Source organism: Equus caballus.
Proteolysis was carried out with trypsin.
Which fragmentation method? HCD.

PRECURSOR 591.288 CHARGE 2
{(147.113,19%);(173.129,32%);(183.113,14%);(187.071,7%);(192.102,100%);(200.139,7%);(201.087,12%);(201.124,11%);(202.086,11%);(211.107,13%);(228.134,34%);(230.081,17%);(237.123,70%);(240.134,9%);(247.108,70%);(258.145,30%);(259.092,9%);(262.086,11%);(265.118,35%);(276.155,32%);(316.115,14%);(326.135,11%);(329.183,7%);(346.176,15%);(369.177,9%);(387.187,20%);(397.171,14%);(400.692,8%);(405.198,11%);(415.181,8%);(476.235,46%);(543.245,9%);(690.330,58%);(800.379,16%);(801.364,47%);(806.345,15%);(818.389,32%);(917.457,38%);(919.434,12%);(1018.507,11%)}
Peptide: YTVQVDAEEK (99%)
Formula: C51H80N12O20; Monoisotopic mass: 1180.5612 Da; Explained intensity: 76%; Backbone bonds with an ion: 8 of 9; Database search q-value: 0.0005; Source protein: ATP synthase peripheral stalk subunit d (ATP5PD, A0A9L0TAI0); Position in protein: 124-133; Organism: Equus caballus; Order taken from the database: V5-D6
Ion assignments:
| m/z | ion |
|---|---|
| 147.113 | y1+ |
| 276.155 | y2+ |
| 405.198 | y3+ |
| 476.235 | y4+ |
| 690.330 | y6+ |
| 818.389 | y7+ |
| 917.457 | y8+ |
| 1018.507 | y9+ |
| 265.118 | b2+ |
| 258.145 | y2-H2O+ |
| 387.187 | y3-H2O+ |
| 800.379 | y7-H2O+ |
| 801.364 | y7-NH3+ |
| 400.692 | y7-H2O++ |
| 247.108 | b2-H2O+ |
| 346.176 | b3-H2O+ |
| 237.123 | a2+ |
| 173.129 | internal TV-CO |
| 183.113 | internal TV-H2O |
| 187.071 | internal DA |
| 200.139 | internal VQ-CO |
| 201.087 | internal AE |
| 201.124 | internal TV |
| 228.134 | internal VQ |
| 259.092 | internal EE |
| 316.115 | internal DAE |
| 329.183 | internal TVQ |
| 415.181 | internal VDAE |